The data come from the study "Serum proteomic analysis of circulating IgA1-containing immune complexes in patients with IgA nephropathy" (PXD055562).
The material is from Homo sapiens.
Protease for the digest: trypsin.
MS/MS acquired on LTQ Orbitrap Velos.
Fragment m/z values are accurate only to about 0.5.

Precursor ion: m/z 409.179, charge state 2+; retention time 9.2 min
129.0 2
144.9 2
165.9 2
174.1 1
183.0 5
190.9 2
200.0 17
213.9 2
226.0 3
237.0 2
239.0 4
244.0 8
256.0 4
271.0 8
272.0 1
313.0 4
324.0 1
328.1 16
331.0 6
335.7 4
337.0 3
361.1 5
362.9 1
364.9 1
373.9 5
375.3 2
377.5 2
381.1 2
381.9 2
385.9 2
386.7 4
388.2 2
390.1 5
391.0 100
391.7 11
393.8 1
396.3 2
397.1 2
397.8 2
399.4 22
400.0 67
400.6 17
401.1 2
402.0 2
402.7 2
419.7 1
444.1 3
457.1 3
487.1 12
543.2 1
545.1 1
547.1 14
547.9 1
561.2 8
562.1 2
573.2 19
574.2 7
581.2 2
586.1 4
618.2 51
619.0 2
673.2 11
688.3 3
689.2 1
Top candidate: GSSVIHCD, 0.98
PTMs: none; Elemental formula: C32H52N10O13S; Calculated mass: 816.3436 Da; Intensity explained: 28%; Bond coverage: 5 of 7; Protein match: C4b-binding protein alpha chain (C4BPA, P04003); Location: 275-282; Precursor neutral mass: 816.343 Da; Cleavage: one end was not made by the enzyme; Stretches of unproven order: G1-S2, C7-D8
Ion assignments: 373.9 (y3 +HCD), 487.1 (y4 +I), 244.0 (y4++), 586.1 (y5 +V), 673.2 (y6 +S), 144.9 (b2 +GS), 331.0 (b4 +SV), 444.1 (b5 +I), 581.2 (b6 +H), 328.1 (y6-H2O++), 313.0 (b4-H2O), 400.0 (prec-H2O++)